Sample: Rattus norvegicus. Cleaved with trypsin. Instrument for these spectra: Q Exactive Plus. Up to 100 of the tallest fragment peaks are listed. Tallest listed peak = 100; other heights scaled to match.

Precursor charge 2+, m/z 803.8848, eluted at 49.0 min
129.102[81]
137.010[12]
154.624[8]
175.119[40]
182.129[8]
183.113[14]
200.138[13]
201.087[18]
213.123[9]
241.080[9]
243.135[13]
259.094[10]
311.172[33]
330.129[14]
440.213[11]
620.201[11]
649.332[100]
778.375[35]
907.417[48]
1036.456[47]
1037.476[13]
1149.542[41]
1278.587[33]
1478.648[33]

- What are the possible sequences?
  KAEELEEEPFTER (99%)

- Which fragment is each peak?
  175.119: y1, 649.332: y5, 778.375: y6, 907.417: y7, 1036.456: y8, 1149.542: y9, 1278.587: y10, 1478.648: y12, 200.138: b2, 182.129: b2-H2O, 183.113: b2-NH3, 311.172: b3-H2O, 440.213: b4-H2O, 1037.476: b9-H2O, 201.087: AE internal, 241.080: EE-H2O internal, 243.135: EL internal, 259.094: EE internal, 330.129: AEE internal

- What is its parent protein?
  Thyroid hormone receptor-associated protein 3 (Thrap3, Q5M7V8), residues 481 to 493; it is shared, with other genes numbering 1.

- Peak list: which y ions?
  y1, y5, y6, y7, y8, y9, y10 and y12.